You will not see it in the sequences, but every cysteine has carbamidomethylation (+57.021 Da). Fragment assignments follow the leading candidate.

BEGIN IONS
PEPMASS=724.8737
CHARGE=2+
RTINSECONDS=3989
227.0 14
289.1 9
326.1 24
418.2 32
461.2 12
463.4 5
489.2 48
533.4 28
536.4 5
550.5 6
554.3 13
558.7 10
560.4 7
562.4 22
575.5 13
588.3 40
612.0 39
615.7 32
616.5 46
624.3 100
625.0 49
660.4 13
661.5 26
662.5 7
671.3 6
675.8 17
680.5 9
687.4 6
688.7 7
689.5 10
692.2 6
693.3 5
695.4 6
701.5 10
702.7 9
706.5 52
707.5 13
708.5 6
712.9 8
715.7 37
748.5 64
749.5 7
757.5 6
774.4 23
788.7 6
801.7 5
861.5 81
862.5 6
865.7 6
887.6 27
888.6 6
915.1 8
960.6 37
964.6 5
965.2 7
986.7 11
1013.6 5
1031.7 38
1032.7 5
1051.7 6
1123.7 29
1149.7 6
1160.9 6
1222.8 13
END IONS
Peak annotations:
m/z 289.1: y3
m/z 418.2: y4
m/z 533.4: y5
m/z 661.5: y6
m/z 748.5: y7
m/z 861.5: y8
m/z 960.6: y9
m/z 1123.7: y10
m/z 562.4: y10^2
m/z 1222.8: y11
m/z 612.0: y11^2
m/z 227.0: b2
m/z 326.1: b3
m/z 489.2: b4
m/z 588.3: b5
m/z 701.5: b6
m/z 788.7: b7
m/z 1031.7: b9
m/z 1160.9: b10
m/z 1013.6: b9-H2O
m/z 461.2: a4
m/z 560.4: a5
m/z 715.7: prec-H2O^2
m/z 662.5: y6+i
m/z 749.5: y7+i
m/z 862.5: y8+i
m/z 1032.7: b9+i
Peptide: [Delta:H(2)C(2)]-AEVYVLSKDEGGR
How sure: medium, 80%
Next best: -
Measured neutral mass: 1447.733 Da

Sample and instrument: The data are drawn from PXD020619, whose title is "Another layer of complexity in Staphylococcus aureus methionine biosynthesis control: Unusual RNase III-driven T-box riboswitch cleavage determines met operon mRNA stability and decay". Sample origin: Staphylococcus aureus subsp. aureus str. Newman. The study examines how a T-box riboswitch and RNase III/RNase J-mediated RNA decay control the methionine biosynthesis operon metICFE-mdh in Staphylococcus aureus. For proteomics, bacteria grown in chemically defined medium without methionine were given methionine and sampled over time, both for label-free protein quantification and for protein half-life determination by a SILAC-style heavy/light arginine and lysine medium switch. enzyme=trypsin. Fragmentation | CID. The fragment scans are low resolution (about ±0.5 m/z).